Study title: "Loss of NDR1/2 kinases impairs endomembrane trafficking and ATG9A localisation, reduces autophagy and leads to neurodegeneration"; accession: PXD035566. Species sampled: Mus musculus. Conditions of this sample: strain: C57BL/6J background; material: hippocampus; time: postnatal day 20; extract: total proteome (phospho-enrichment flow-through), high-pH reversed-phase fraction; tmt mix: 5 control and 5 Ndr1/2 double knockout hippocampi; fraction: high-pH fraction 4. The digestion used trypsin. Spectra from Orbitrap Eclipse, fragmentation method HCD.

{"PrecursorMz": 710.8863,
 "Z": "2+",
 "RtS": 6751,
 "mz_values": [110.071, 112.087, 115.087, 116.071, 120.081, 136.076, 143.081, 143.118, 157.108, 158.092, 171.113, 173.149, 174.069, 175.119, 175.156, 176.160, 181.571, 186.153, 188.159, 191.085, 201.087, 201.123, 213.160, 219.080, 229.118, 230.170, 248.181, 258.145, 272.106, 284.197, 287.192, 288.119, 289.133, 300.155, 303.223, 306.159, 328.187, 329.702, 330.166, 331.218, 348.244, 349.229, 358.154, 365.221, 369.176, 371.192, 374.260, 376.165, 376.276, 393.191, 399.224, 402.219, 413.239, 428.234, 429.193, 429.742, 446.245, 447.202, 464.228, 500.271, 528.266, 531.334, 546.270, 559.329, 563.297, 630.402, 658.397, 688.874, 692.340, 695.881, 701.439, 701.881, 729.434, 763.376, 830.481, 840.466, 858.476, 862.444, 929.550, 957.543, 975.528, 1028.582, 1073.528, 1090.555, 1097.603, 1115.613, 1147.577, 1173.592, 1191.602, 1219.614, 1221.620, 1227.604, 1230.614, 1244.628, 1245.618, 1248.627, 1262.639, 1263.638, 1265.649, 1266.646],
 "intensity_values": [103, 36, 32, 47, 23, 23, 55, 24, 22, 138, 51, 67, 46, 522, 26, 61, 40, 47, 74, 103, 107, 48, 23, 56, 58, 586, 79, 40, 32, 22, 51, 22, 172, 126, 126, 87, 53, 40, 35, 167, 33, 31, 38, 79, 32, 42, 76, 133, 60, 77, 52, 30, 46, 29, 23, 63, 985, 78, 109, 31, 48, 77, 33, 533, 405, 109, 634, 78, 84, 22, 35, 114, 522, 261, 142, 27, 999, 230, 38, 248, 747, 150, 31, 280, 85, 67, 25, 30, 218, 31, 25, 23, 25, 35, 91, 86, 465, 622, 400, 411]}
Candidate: [TMT6plex]-TDLVAEVASMR (confident)
PTMs: a TMT 6/10/11-plex tag on the N-terminus; Chemical formula: C57[13C]4H106N15[15N]O20S; Calculated monoisotopic mass: 1419.7595 Da; Intensity explained: 71%; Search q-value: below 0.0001; Protein match: Ankyrin-2 (Ank2, Q8C8R3); Residues: 2455-2465; Protein's organism: Mus musculus; Observed mass: 1419.758 Da; Order taken from the database: none
Explained peaks:
ion	m/z
b6	858.476
b2	446.245
y9	975.528
b4	658.397
tag ion	230.170
b3	559.329
y1	175.119
b5	729.434
y5	563.297
y10	1090.555
y7	763.376
b7	957.543
y8	862.444
y2-NH3	289.133
b1	331.218
b8	1028.582
a6	830.481
y1-NH3	158.092
y3-NH3	376.165
a1	303.223
int VAE	300.155
precursor-H2O++	701.881
a4	630.402
y4	464.228
int AE	201.087
int SM-CO	191.085
y2	306.159
b9-H2O	1097.603
y6	692.340
y4-NH3	447.202
y3	393.191
a3	531.334
b9	1115.613
int DL	229.118
int SM	219.080
int DLV	328.187
int DLVA	399.224
int VA	171.113
int DL-CO	201.123
int LVAE	413.239
int AEVA	371.192
int VAS	258.145
a7	929.550
Imm-R-NH3	112.087
a5	701.439
y5-NH3	546.270
y10-NH3	1073.528
b2-H2O	428.234
b6-H2O	840.466
int VA-CO	143.118
int LV	213.160
y1-H2O	157.108
int LVA	284.197